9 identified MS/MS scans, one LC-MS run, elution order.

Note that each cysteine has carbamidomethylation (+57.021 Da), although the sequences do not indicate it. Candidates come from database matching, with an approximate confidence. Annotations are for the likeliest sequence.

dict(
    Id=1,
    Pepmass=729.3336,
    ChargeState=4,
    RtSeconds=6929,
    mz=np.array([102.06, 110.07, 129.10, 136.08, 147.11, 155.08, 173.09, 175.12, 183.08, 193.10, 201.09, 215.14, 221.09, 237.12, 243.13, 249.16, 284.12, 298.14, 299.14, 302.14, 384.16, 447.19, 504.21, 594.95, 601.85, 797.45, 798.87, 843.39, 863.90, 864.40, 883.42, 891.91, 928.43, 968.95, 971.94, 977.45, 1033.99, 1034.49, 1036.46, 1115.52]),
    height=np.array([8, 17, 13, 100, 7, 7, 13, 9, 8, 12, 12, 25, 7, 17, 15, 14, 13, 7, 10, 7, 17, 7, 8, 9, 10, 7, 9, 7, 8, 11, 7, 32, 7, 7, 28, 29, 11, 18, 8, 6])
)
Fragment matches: 102.06 (a1); 110.07 (Imm-H); 129.10 (y1-H2O); 136.08 (Imm-Y); 147.11 (y1); 173.09 (a2); 183.08 (b2-H2O); 193.10 (internal YG-CO); 201.09 (b2); 221.09 (internal YG); 284.12 (b3-H2O); 298.14 (internal PAE); 302.14 (b3); 384.16 (internal YGY); 447.19 (b4-H2O); 504.21 (b5-H2O); 594.95 (y15^3); 797.45 (y6); 798.87 (y13-H2O^2); 843.39 (y14^2); 883.42 (y15-NH3^2); 891.91 (y15^2); 968.95 (y17-NH3^2); 977.45 (y17^2); 1033.99 (y18^2); 1034.49 (y18^2 13C); 1115.52 (y19^2)
Proposed sequence: Q[Deamidated]ATYGYYLGNPAEFHDSSDHHTFKK [0.90]
Elemental formula: C132H180N34O42
Protein: Reticulocalbin-1 (RCN1, Q15293)
Protein's organism: Homo sapiens
Stretches of unproven order: Q1-A2, Y4-Y6, G9-N10, A12-D19, H20-K24

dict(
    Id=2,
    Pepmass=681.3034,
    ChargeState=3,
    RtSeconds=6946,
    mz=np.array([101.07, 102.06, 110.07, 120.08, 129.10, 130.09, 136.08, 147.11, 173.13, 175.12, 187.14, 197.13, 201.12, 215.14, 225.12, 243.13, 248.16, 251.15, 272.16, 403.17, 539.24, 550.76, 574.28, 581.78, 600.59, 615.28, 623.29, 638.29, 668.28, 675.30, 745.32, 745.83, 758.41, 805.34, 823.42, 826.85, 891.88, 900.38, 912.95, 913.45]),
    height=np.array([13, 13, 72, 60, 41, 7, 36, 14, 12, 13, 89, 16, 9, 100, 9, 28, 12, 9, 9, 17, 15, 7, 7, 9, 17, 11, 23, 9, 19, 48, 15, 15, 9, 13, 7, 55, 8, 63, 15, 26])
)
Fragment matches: 102.06 (a1); 110.07 (Imm-H); 120.08 (Imm-F); 136.08 (Imm-Y); 175.12 (y1); 215.14 (a2); 225.12 (b2-H2O); 243.13 (b2); 403.17 (y6^2); 539.24 (y4); 600.59 (y13^3); 623.29 (y9^2); 638.29 (y14^3); 668.28 (y5); 675.30 (precursor-H2O^3); 745.32 (y11^2); 805.34 (y6); 826.85 (y12^2); 891.88 (y13-NH3^2); 900.38 (y13^2)
Proposed sequence: ELFYEDRHFHEGCFR [0.99]
Elemental formula: C92H124N26O26S
Protein: Four and a half LIM domains protein 3 (FHL3, Q13643)
Protein's organism: Homo sapiens
Stretches of unproven order: E5-D6, R7-F9, G12-F14

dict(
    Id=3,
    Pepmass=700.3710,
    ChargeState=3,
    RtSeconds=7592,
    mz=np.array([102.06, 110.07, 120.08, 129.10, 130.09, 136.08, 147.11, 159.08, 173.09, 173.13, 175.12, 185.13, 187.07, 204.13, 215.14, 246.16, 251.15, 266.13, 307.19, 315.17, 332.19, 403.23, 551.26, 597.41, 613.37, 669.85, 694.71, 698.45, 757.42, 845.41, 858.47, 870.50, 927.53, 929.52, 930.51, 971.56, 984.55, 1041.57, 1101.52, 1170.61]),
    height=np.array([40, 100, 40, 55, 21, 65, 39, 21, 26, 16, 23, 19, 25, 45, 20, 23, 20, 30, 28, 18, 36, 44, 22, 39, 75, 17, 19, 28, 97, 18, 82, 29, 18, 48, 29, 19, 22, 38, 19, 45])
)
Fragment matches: 102.06 (Imm-E); 129.10 (y1-H2O); 130.09 (y1-NH3); 147.11 (y1); 159.08 (internal TG); 173.09 (internal AT); 185.13 (internal LA); 187.07 (internal GE); 204.13 (y2); 215.14 (internal TL); 307.19 (y6^2); 315.17 (y3-NH3); 332.19 (y3); 403.23 (y4); 597.41 (b5); 613.37 (y6); 694.71 (precursor-NH3^3); 698.45 (b6); 757.42 (y8); 858.47 (y9); 870.50 (b8); 927.53 (b9); 929.52 (y10); 984.55 (b10); 1041.57 (b11); 1170.61 (b12)
Proposed sequence: LRTLLTGDGGGEATGSPLAQGK [0.99]
Elemental formula: C88H151N27O32
Protein: Myosin phosphatase Rho-interacting protein (MPRIP, Q6WCQ1)
Protein's organism: Homo sapiens
Stretches of unproven order: L1-L5, G7-D8, G15-S16, P17-L18

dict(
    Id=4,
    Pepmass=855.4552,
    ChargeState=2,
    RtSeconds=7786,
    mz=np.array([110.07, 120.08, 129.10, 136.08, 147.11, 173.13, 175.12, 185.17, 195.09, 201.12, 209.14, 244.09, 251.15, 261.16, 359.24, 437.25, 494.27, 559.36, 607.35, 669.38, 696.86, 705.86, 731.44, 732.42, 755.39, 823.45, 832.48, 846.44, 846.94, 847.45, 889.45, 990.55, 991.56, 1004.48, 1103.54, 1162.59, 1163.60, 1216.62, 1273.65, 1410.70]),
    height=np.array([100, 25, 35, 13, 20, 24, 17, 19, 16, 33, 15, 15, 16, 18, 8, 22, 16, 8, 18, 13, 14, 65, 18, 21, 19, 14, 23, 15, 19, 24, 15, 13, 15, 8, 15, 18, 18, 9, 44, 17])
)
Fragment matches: 110.07 (Imm-H); 129.10 (y1-H2O); 136.08 (Imm-Y); 147.11 (y1); 173.13 (a2); 195.09 (internal HG); 201.12 (b2); 437.25 (b4); 494.27 (b5); 607.35 (b6); 696.86 (y12-H2O^2); 705.86 (y12^2); 755.39 (y13^2); 846.44 (precursor-H2O^2); 846.94 (precursor-NH3^2); 847.45 (precursor-NH3^2 13C); 889.45 (y7); 1004.48 (y8); 1103.54 (y9); 1216.62 (y10); 1273.65 (y11); 1410.70 (y12)
Proposed sequence: TVVHGLVDYIQNHSK [0.99]
Elemental formula: C76H120N22O23
Protein: Roquin-1 (RC3H1, Q5TC82)
Protein's organism: Homo sapiens
Stretches of unproven order: T1-V2, Y9-S14

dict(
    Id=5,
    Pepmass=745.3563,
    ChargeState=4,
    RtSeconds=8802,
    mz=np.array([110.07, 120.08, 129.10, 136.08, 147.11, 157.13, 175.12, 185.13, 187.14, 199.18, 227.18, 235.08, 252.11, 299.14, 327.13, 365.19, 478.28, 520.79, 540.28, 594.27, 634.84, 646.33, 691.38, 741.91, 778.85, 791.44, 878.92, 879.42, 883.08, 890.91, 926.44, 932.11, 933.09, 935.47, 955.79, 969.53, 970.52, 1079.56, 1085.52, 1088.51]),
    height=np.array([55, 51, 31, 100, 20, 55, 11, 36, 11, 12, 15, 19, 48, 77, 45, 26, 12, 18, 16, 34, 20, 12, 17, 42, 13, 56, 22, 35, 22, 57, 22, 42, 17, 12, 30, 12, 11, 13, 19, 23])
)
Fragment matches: 110.07 (Imm-H); 120.08 (Imm-F); 129.10 (y1-H2O); 136.08 (Imm-Y); 147.11 (y1); 157.13 (a2); 185.13 (b2); 594.27 (y14^3); 883.08 (y22^3); 890.91 (y14^2); 932.11 (y23^3); 955.79 (y24^3); 1085.52 (b10); 1088.51 (y8)
Proposed sequence: LAFTLDHETGLPQGCHIYEYRESNK [0.90]
Elemental formula: C131H196N36O42S
Protein: DIS3-like exonuclease 2 (DIS3L2, Q8IYB7)
Protein's organism: Homo sapiens
Stretches of unproven order: T4-G10, P12-I17, Y18-N24

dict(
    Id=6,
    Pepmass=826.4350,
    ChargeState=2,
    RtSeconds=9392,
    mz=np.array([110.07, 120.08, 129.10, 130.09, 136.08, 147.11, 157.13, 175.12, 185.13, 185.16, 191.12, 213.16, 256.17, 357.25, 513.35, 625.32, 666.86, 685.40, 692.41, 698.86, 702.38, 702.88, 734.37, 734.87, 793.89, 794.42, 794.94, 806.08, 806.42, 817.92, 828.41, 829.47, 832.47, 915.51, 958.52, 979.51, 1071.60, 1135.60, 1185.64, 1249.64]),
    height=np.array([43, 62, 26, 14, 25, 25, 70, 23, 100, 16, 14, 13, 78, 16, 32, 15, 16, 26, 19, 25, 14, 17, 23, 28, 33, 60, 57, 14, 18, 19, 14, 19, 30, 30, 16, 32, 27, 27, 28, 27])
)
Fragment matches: 120.08 (Imm-F); 129.10 (y1-H2O); 130.09 (y1-NH3); 147.11 (y1); 157.13 (a2); 185.13 (b2); 256.17 (b3); 357.25 (y3); 513.35 (y4); 625.32 (y11^2); 666.86 (y12-CH4SO^2); 685.40 (y6); 698.86 (y12^2); 702.38 (y13-CH4SO^2); 702.88 (y13-CH4SO^2 13C); 734.37 (y13^2); 734.87 (y13^2 13C); 817.92 (precursor-NH3^2); 832.47 (y7); 915.51 (y8-CH4SO); 979.51 (y8); 1071.60 (y10-CH4SO); 1135.60 (y10); 1185.64 (y11-CH4SO); 1249.64 (y11)
Proposed sequence: ALAFNGVM[Oxidation]FGDRPLK [0.99]
Elemental formula: C75H118N20O20S
Protein: Splicing regulatory glutamine/lysine-rich protein 1 (SREK1, Q8WXA9)
Protein's organism: Homo sapiens
Stretches of unproven order: A1-L2, G6-V7, G10-D11, P13-L14

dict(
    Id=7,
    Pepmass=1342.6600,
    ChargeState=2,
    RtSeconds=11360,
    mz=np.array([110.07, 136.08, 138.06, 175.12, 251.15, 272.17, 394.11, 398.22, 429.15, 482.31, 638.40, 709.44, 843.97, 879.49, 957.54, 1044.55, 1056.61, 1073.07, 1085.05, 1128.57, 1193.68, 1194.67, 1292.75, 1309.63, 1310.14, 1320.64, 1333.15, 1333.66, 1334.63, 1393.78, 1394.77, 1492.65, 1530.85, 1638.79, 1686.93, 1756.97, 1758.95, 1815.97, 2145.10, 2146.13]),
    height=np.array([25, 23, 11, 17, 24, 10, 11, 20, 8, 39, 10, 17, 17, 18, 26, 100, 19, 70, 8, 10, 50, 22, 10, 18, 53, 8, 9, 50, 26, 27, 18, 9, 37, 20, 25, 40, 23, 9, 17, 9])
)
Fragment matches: 110.07 (Imm-H); 136.08 (Imm-Y); 175.12 (y1); 272.17 (y2); 482.31 (y4); 638.40 (y6); 709.44 (y7); 843.97 (y16^2); 957.54 (y9); 1056.61 (y10); 1073.07 (y20^2); 1128.57 (y21-NH3^2); 1193.68 (y11); 1292.75 (y12); 1333.15 (precursor-H2O^2); 1333.66 (precursor-NH3^2); 1393.78 (y13); 1530.85 (y14); 1686.93 (y16); 1815.97 (y17); 2145.10 (y20)
Proposed sequence: CSYQPTMEGVHTVHVTFAGVPIPR at M+1 [0.90]
Elemental formula: C119H183N33O34S2
Protein: Filamin-A (FLNA, P21333)
Protein's organism: Homo sapiens
Stretches of unproven order: C1-Q4, P5-M7, G9-V10, T16-F17, G19-V20, P21-I22

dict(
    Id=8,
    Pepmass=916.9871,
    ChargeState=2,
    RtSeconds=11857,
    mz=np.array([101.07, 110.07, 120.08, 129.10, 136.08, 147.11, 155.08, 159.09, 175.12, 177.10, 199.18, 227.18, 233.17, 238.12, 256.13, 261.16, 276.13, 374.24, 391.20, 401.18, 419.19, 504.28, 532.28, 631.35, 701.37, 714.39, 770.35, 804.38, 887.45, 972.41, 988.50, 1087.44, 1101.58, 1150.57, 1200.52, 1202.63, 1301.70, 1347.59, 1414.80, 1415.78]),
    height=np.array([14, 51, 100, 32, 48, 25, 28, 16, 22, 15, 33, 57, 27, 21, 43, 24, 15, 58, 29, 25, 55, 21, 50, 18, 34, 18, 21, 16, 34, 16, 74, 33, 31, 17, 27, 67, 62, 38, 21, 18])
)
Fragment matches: 101.07 (Imm-Q); 136.08 (Imm-Y); 155.08 (b2); 159.09 (Imm-W); 175.12 (y1); 238.12 (b3-H2O); 256.13 (b3); 391.20 (a4); 401.18 (b4-H2O); 419.19 (b4); 504.28 (a5); 532.28 (b5); 701.37 (y7); 887.45 (y8); 988.50 (y9); 1101.58 (y10); 1202.63 (y11); 1301.70 (y12)
Proposed sequence: PGTYIVTITWGGQNIGR [0.99]
Elemental formula: C83H129N23O24
Protein: Filamin-A (FLNA, P21333)
Protein's organism: Homo sapiens
Stretches of unproven order: P1-G2, G11-G16

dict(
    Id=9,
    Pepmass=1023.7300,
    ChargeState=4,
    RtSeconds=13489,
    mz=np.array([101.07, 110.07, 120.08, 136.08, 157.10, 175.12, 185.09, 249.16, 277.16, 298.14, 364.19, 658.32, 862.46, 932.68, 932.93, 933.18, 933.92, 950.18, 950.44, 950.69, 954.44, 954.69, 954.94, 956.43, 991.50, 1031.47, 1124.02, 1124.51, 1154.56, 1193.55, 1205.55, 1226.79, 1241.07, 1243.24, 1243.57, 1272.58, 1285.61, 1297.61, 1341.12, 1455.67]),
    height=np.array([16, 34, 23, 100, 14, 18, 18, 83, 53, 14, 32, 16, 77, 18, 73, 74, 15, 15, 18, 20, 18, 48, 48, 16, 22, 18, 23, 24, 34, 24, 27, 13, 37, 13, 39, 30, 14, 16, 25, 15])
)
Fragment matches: 101.07 (Imm-Q); 110.07 (Imm-H); 120.08 (Imm-F); 136.08 (Imm-Y); 157.10 (internal SP-CO); 175.12 (y1); 185.09 (internal SP); 249.16 (a2); 277.16 (b2); 298.14 (internal EPA); 364.19 (b3); 862.46 (y8); 932.68 (y32^4); 932.93 (y32^4 13C); 933.18 (y32^4 13C2); 954.44 (y33^4); 954.69 (y33^4 13C); 954.94 (y33^4 13C2); 991.50 (y9); 1124.02 (y19^2); 1154.56 (y10); 1205.55 (y20^2); 1241.07 (y21^2); 1243.24 (y32^3); 1243.57 (y32^3 13C); 1285.61 (y11); 1297.61 (y22^2); 1341.12 (y23^2)
Proposed sequence: LYSPSSQQYQDISIAYGEHLMQEHMYEPAGLMFAR at M+1 [0.85]
Elemental formula: C182H268N46O56S3
Protein: Elongator complex protein 1 (ELP1, O95163)
Protein's organism: Homo sapiens
Stretches of unproven order: L1-Y2, P4-I12, G17-H24, P28-A34

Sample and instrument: Sample organism: Homo sapiens. Sample conditions: material: cells; extract: HLA class I bound peptides (immunoprecipitation); fraction: SCX fraction 3. Precursor fragmentation: HCD.